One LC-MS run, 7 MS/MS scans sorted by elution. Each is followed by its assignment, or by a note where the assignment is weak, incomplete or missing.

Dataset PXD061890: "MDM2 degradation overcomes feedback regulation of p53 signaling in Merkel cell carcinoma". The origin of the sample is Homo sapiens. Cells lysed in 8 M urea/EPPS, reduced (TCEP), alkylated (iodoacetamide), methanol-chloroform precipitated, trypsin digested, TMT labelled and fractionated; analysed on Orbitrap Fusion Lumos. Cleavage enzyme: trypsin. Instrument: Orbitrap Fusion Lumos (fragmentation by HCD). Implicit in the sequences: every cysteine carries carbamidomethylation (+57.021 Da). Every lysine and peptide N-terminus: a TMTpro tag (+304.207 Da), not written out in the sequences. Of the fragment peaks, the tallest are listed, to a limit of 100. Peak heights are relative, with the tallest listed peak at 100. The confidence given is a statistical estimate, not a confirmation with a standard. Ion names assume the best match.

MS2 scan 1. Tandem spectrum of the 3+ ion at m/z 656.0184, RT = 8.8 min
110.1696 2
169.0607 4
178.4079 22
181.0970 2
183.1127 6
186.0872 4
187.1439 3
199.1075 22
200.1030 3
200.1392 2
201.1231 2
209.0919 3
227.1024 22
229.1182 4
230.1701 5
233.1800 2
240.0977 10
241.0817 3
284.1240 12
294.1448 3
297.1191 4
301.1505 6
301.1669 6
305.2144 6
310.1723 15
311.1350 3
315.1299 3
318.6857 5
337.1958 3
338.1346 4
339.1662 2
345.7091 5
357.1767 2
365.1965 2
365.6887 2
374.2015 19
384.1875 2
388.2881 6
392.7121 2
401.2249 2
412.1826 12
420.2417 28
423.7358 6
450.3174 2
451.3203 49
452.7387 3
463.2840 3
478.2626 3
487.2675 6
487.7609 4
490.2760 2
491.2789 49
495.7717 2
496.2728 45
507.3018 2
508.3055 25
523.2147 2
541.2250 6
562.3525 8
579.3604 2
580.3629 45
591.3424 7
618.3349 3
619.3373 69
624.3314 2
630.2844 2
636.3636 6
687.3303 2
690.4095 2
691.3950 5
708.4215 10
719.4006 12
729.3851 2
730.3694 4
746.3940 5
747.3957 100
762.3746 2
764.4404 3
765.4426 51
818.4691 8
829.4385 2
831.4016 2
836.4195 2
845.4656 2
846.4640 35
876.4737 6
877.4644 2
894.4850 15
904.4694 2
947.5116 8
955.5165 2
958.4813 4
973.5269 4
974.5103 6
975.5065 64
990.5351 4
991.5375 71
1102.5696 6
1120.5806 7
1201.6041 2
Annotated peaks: 451.3203 y1 | 580.3629 y2 | 708.4215 y3 | 765.4426 y4 | 894.4850 y5 | 991.5375 y6 | 496.2728 y6++ | 1120.5806 y7 | 420.2417 b1 | 491.2789 b2 | 619.3373 b3 | 747.3957 b4 | 846.4640 b5 | 975.5065 b6 | 1201.6041 b8 | 562.3525 y2-H2O | 690.4095 y3-H2O | 691.3950 y3-NH3 | 345.7091 y3-H2O++ | 876.4737 y5-H2O | 877.4644 y5-NH3 | 973.5269 y6-H2O | 974.5103 y6-NH3 | 487.2675 y6-H2O++ | 487.7609 y6-NH3++ | 1102.5696 y7-H2O | 729.3851 b4-H2O | 730.3694 b4-NH3 | 829.4385 b5-NH3 | 958.4813 b6-NH3 | 463.2840 a2 | 591.3424 a3 | 719.4006 a4 | 818.4691 a5 | 947.5116 a6 | 186.0872 internal-GQ | 199.1075 internal-EP-CO | 200.1030 internal-AQ | 201.1231 internal-VE-CO | 209.0919 internal-EP-H2O | 227.1024 internal-EP | 229.1182 internal-VE | 284.1240 internal-PEG | 297.1191 internal-EGQ-H2O | 315.1299 internal-EGQ | 339.1662 internal-QVE-H2O | 357.1767 internal-QVE | 412.1826 internal-PEGQ | 541.2250 internal-PEGQE | 305.2144 whole tag
Proposed sequence: DAQQVEPEGQEK (prob. 0.99)
PTMs: only the fixed ones
Mass error: +1.7 ppm
Stretches of unproven order: none

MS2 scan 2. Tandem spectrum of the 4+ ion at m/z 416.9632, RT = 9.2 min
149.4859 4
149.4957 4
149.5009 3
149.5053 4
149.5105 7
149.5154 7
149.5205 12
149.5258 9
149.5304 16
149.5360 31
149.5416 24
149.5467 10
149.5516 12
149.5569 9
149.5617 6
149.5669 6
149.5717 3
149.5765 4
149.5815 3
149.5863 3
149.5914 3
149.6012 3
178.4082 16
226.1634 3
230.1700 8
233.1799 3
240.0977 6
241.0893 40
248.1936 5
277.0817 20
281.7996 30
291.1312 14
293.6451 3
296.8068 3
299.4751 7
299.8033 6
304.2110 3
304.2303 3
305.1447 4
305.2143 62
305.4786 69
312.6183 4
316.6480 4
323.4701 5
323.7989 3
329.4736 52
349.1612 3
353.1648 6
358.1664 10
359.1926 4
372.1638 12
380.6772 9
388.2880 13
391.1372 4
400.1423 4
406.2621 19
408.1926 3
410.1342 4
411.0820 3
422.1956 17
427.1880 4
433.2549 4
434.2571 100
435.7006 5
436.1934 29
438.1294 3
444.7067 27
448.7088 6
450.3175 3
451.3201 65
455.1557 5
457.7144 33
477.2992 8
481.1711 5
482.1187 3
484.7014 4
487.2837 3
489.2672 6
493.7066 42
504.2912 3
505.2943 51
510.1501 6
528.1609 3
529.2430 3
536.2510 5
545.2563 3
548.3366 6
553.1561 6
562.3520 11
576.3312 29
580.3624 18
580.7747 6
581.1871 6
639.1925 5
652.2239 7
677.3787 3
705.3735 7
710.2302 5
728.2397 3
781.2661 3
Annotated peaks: 451.3201 y1 | 226.1634 y1++ | 580.3624 y2 | 545.2563 y6++ | 580.7747 y7++ | 434.2571 b1 | 505.2943 b2 | 576.3312 b3 | 705.3735 b4 | 562.3520 y2-H2O | 408.1926 y4-NH3++ | 536.2510 y6-H2O++ | 487.2837 b2-H2O | 406.2621 a1 | 477.2992 a2 | 548.3366 a3 | 677.3787 a4 | 411.0820 internal-EQD[Cation:Ca] | 482.1187 internal-AEQD[Cation:Ca] | 510.1501 internal-EQD[Cation:Ca]V | 305.2143 whole tag
Proposed sequence: EAAEQDVEK and a calcium ion in place of two protons (+37.947 Da), position not fixed by the fragments (prob. 0.90)

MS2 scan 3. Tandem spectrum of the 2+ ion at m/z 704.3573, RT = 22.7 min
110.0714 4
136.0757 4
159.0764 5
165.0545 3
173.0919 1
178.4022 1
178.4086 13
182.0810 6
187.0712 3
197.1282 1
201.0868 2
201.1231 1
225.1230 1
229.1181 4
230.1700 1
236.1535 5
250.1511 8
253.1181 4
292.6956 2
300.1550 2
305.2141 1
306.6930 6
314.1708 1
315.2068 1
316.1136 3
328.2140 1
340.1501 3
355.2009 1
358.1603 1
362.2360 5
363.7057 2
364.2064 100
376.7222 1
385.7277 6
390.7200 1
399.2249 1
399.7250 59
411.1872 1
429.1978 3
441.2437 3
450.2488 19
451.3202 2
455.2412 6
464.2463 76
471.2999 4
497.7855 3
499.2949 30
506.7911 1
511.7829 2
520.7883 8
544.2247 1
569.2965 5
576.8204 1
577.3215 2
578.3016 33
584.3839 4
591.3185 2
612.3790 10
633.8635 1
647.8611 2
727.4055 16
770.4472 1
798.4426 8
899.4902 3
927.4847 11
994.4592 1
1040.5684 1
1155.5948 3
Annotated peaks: 182.0810 y1 | 253.1181 y2 | 362.2360 b1 | 499.2949 b2 | 612.3790 b3 | 727.4055 b4 | 798.4426 b5 | 399.7250 b5++ | 927.4847 b6 | 464.2463 b6++ | 1040.5684 b7 | 520.7883 b7++ | 1155.5948 b8 | 578.3016 b8++ | 390.7200 b5-H2O++ | 455.2412 b6-H2O++ | 511.7829 b7-H2O++ | 569.2965 b8-H2O++ | 471.2999 a2 | 584.3839 a3 | 770.4472 a5 | 899.4902 a6 | 159.0764 internal-DA-CO | 173.0919 internal-AE-CO | 187.0712 internal-DA | 201.0868 internal-AE | 201.1231 internal-LD-CO | 229.1181 internal-LD | 300.1550 internal-LDA | 314.1708 internal-AEL | 316.1136 internal-DAE | 340.1501 internal-ELD-H2O | 358.1603 internal-ELD | 429.1978 internal-LDAE | 110.0714 Imm-H | 136.0757 Imm-Y | 305.2141 whole tag
Proposed sequence: GHLDAELDAY (prob. 0.99)
PTMs: only the fixed ones
Mass error: -0.1 ppm
Stretches of unproven order: none

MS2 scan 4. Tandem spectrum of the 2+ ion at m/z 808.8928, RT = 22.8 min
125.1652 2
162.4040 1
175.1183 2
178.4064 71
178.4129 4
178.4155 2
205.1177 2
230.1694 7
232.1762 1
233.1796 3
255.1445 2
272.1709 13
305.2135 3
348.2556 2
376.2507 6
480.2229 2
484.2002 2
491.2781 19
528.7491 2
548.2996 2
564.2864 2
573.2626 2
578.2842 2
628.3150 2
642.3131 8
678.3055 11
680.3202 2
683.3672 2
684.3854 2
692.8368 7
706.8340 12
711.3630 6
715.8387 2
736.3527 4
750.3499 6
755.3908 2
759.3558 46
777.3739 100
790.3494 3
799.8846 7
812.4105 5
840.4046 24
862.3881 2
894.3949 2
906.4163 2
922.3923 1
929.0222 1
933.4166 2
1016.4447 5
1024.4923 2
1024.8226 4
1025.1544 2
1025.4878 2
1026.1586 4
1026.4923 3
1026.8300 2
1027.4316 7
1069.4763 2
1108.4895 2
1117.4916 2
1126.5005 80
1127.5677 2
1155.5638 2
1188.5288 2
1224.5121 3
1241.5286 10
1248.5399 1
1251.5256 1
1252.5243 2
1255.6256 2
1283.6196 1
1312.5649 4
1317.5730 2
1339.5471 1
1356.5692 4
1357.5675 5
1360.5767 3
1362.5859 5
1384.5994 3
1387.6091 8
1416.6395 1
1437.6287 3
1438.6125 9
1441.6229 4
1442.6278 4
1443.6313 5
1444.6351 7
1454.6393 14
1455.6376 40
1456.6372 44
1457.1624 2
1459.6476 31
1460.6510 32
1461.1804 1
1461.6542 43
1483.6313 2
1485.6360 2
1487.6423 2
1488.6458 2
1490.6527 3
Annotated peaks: 205.1177 y2 | 484.2002 y4 | 680.3202 y6 | 777.3739 y7 | 906.4163 y8 | 1069.4763 y9 | 1126.5005 y10 | 1241.5286 y11 | 376.2507 b1 | 491.2781 b2 | 548.2996 b3 | 711.3630 b4 | 840.4046 b5 | 759.3558 y7-H2O | 1108.4895 y10-H2O | 1224.5121 y11-NH3 | 348.2556 a1 | 683.3672 a4 | 812.4105 a5 | 799.8846 parent-H2O++ | 573.2626 internal-PPVQE[Cation:Na] | 305.2135 whole tag
Proposed sequence: ADGYEPPVQESV plus a sodium ion in place of a proton (+21.982 Da), site not determined (prob. 0.90)

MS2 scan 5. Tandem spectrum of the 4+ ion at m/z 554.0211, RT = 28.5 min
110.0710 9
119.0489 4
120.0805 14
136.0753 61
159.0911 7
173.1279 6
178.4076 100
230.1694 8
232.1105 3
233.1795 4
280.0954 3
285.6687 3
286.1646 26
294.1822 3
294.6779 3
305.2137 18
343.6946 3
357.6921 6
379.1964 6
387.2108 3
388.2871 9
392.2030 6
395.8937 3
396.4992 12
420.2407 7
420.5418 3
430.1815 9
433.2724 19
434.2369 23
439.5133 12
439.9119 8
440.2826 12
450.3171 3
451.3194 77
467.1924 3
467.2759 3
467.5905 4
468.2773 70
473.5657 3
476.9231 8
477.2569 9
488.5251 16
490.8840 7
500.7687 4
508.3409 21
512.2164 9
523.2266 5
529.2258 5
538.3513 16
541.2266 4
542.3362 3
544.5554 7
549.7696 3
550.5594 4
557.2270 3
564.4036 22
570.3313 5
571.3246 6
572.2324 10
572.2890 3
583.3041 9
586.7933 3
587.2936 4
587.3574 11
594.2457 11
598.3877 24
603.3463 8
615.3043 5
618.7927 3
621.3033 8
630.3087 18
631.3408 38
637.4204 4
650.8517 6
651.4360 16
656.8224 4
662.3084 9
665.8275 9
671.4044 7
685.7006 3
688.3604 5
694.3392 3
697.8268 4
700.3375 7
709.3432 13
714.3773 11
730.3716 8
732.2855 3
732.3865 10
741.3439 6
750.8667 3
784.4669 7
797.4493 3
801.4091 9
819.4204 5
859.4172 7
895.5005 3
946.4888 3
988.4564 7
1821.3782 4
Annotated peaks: 451.3194 y1 | 564.4036 y2 | 651.4360 y3 | 618.7927 y8++ | 662.3084 y9++ | 697.8268 y10++ | 741.3439 y11++ | 468.2773 b1 | 631.3408 b2 | 732.3865 b3 | 819.4204 b4 | 586.7933 y8-CH4SO++ | 630.3087 y9-CH4SO++ | 665.8275 y10-CH4SO++ | 709.3432 y11-CH4SO++ | 714.3773 b3-H2O | 801.4091 b4-H2O | 440.2826 a1 | 603.3463 a2 | 549.7696 parent-NH3++++ | 136.0753 Imm-Y | 305.2137 whole tag | 587.2936 y8-CH4SO++ isotope
Proposed sequence: YYTSASGDEM[Oxidation]VSLK and a calcium ion in place of two protons (+37.947 Da), position not fixed by the fragments (prob. 0.90)

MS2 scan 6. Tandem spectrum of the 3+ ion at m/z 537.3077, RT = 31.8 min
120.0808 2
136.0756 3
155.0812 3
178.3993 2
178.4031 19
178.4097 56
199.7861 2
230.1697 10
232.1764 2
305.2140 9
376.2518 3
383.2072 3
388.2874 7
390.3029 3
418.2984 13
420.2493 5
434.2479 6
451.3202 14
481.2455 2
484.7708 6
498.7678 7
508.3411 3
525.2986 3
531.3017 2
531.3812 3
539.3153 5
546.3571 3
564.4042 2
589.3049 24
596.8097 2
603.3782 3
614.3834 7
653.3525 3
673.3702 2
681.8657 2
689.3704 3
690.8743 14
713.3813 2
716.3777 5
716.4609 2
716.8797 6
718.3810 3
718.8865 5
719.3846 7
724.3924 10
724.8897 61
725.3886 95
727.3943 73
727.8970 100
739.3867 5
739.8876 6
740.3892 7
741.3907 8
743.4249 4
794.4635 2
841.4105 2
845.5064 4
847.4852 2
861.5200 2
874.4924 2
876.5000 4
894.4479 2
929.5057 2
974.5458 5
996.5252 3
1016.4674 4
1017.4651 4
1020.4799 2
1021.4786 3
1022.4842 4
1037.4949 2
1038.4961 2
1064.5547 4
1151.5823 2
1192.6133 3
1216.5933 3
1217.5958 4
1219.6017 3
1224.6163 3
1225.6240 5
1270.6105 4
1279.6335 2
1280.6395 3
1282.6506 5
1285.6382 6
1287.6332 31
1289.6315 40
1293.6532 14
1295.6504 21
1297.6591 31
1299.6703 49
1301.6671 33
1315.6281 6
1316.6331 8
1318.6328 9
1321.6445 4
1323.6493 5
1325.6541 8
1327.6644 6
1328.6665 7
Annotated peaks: 451.3202 y1 | 614.3834 y2 | 743.4249 y3 | 894.4479 y4 | 1064.5547 y6 | 1192.6133 y7 | 596.8097 y7++ | 418.2984 b1 | 546.3571 b2 | 603.3782 b3 | 716.4609 b4 | 996.5252 b6 | 390.3029 a1 | 531.3017 parent-H2O+++ | 136.0756 Imm-Y | 305.2140 whole tag
Proposed sequence: IQGIEEYK with a sodium ion in place of a proton (+21.982 Da) (unlocalised) (prob. 0.40)

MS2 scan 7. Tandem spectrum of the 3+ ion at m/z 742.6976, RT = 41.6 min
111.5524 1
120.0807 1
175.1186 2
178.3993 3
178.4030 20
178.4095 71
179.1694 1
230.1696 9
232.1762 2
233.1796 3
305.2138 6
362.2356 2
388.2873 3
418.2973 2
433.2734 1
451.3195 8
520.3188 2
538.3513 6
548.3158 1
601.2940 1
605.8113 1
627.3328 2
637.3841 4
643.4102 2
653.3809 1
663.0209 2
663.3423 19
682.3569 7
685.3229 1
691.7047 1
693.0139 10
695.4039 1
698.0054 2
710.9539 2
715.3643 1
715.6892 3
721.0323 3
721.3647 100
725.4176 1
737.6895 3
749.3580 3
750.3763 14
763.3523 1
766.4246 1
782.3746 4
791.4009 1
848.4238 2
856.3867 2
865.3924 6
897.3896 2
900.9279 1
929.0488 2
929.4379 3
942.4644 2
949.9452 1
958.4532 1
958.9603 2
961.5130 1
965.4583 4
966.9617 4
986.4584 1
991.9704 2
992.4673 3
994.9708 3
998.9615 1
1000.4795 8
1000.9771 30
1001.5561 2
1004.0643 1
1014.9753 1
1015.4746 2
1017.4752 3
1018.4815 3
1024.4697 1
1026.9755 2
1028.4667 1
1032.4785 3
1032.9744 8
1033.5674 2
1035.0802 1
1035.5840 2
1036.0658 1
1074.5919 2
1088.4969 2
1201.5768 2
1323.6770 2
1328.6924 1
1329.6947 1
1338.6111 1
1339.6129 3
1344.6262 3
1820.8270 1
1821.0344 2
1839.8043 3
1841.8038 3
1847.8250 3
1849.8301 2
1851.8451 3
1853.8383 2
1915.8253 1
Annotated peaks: 451.3195 y1 | 637.3841 y3 | 782.3746 y11++ | 362.2356 b1 | 548.3158 b2 | 663.3423 b3 | 791.4009 b4 | 848.4238 b5 | 961.5130 b6 | 1074.5919 b7 | 1088.4969 y7-CH4SO | 1201.5768 y8-CH4SO | 750.3763 y11-CH4SO++ | 1847.8250 y13-NH3 | 520.3188 a2 | 721.3647 parent-CH4SO+++ | 305.2138 whole tag
Proposed sequence: GWDQGLLGM[Oxidation]CEGEK plus a sodium ion in place of a proton (+21.982 Da), site not determined (prob. 0.40)